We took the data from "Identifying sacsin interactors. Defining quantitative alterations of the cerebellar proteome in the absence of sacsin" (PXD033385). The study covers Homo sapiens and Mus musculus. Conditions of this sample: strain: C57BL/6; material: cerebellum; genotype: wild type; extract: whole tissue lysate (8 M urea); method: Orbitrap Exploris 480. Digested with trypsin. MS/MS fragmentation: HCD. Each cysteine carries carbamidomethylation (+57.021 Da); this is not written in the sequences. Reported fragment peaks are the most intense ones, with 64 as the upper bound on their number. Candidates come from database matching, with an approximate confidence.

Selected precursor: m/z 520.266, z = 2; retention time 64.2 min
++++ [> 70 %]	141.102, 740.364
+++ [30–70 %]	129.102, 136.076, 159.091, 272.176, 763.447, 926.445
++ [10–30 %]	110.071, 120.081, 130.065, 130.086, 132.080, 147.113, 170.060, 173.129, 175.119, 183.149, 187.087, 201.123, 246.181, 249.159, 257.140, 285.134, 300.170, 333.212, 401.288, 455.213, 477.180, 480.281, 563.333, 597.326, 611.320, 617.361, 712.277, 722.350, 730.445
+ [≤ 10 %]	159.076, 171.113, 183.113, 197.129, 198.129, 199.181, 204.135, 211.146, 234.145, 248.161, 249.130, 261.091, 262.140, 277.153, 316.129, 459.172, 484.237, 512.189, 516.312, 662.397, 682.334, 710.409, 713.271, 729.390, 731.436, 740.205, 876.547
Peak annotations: 147.113 -> y1+; 246.181 -> y2+; 333.212 -> y3+; 480.281 -> y4+; 611.320 -> y5+; 740.364 -> y6+; 926.445 -> y7+; 300.170 -> b2+; 129.102 -> y1-H2O+; 130.086 -> y1-NH3+; 722.350 -> y6-H2O+; 455.213 -> y7-NH3++; 272.176 -> a2+; 120.081 -> imm(F); 159.091 -> imm(W)
Matches:
1. LWEMFSVK [99%]
Mods: none
Chemical formula: C50H74N10O12S
Calculated mass: 1038.5208 Da
Intensity explained: 43%
Bond coverage: 7 of 7
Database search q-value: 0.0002
Organism: Mus musculus
Observed mass: 1038.517 Da
Residues the ladder does not order: none